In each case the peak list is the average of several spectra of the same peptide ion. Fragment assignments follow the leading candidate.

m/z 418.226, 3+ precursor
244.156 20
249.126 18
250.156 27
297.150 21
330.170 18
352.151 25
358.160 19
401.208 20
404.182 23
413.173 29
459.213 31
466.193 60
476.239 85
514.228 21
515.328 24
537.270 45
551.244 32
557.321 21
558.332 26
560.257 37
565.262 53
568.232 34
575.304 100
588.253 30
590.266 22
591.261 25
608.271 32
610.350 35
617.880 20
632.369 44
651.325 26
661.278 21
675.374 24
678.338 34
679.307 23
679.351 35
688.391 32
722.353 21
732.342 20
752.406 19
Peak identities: y(4) 476.239; y(5) 575.304; y(6) 688.391; b(5) 466.193; b(6) 565.262; b(7) 678.338; y(3)-NH3 358.160; y(4)-NH3 459.213; a(6) 537.270
Putative IDs:
1) HGVGDVLVTEAR (prob. 0.90)
PTMs: none; Calculated monoisotopic mass: 1251.6571 Da; Explained intensity: 37%; Bonds covered: 4 of 11

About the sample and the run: The analysed material came from Zea mays. The peptide ions were fragmented by CID.